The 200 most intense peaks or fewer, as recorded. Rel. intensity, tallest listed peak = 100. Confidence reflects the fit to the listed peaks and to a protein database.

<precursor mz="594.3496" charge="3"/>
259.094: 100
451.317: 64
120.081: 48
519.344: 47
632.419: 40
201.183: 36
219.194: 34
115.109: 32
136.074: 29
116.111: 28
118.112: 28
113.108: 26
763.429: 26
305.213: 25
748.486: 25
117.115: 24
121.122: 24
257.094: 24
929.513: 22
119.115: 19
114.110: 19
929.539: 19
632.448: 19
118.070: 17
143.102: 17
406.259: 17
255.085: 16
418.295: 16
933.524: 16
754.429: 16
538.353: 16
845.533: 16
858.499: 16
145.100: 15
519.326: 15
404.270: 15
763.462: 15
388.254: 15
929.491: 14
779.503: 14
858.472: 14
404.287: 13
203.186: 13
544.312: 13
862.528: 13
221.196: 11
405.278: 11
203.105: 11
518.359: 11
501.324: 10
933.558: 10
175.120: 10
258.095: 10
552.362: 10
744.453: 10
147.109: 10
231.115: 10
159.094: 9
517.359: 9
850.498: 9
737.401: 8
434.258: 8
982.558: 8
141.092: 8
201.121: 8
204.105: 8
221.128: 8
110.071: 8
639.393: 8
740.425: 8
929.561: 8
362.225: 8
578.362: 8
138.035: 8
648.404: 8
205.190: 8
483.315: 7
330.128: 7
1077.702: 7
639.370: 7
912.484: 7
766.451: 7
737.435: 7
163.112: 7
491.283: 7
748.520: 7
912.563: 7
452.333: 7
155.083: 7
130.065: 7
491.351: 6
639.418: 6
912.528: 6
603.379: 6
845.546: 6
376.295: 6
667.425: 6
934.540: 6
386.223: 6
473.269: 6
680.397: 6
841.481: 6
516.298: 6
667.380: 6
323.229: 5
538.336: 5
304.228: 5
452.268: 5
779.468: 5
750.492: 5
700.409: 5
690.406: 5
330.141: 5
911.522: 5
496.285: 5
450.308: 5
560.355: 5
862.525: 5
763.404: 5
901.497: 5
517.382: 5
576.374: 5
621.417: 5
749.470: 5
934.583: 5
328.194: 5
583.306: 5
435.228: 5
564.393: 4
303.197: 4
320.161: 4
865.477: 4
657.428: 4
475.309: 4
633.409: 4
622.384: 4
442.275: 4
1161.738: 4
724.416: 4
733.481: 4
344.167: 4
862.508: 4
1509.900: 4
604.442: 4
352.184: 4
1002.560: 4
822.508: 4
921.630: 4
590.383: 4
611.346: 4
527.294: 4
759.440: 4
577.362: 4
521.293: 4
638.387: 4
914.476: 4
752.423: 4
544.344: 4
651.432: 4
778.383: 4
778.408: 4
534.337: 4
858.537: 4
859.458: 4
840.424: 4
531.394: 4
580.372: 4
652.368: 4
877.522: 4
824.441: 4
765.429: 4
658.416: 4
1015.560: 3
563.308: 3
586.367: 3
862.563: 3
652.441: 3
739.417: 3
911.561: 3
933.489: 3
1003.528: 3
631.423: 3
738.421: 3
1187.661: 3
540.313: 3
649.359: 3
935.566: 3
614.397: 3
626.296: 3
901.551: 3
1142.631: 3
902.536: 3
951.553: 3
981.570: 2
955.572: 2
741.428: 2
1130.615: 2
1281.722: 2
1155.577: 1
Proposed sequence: [iTRAQ8plex]-TLIFTFDSTK[iTRAQ8plex]
Confidence in the match: confident, 99%
Modified residues: an iTRAQ 8-plex tag on the N-terminus and an iTRAQ 8-plex tag on K10
Cleavages seen: 9 of 9
Taxon: Arachis hypogaea
Stretches of unproven order: none
Peaks accounted for:
mz,ion
451.317,y1+
519.344,b2+
632.419,b3+
115.109,tag reporter
116.111,tag reporter
118.112,tag reporter
113.108,tag reporter
305.213,intact tag
117.115,tag reporter
121.122,tag reporter
119.115,tag reporter
114.110,tag reporter
406.259,b1+
754.429,y4+
779.503,b4+
862.528,b5-H2O+
501.324,b2-H2O+
552.362,y2+
737.401,y4-NH3+
639.393,y3+
491.351,a2+
901.497,y5+
604.442,a3+
1142.631,b7+

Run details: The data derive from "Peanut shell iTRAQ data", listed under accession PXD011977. Sample origin: Arachis hypogaea. Proteolysis: trypsin. Recorded on TripleTOF 5600.